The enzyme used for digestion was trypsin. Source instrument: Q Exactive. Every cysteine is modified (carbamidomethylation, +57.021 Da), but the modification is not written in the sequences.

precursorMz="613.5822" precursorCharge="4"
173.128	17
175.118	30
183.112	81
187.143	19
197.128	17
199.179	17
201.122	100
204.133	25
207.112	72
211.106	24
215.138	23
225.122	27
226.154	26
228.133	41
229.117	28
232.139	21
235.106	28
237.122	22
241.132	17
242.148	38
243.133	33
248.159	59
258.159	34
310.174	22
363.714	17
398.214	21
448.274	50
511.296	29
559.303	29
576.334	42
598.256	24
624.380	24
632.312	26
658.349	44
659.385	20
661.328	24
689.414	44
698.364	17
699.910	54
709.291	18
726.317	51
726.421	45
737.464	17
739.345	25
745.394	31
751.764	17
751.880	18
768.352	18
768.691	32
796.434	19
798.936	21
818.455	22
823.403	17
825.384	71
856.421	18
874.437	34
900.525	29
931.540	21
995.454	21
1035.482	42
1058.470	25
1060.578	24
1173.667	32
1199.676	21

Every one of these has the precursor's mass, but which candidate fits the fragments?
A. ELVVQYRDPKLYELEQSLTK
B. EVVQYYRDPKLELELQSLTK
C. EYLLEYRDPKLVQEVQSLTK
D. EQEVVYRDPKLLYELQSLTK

B: EVVQYYRDPKLELELQSLTK. b and y ions matched in the spectrum: 5 for A, 10 for B, 3 for C and 5 for D.

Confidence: 99%
Labelled peaks:
- a2, 201.12
- b2-H2O, 211.11
- b2, 229.12
- y2, 248.16
- b3-H2O, 310.17
- y4, 448.27
- y5-NH3, 559.30
- y5, 576.33
- internal-YYRD, 598.26
- y6, 689.41
- y12++, 699.91
- b12-H2O++, 751.88
- y7, 818.46
- y8, 931.54
- b8-H2O, 1035.48
- y9, 1060.58
- y10, 1173.67
Looks chimeric with: FSGGLEDVSREDFHELFSGHGK, 4+, precursor 613.29. Ions: y2 204.13, b2 235.11, y4 398.21, y6 632.31, y7 745.39, y8 874.44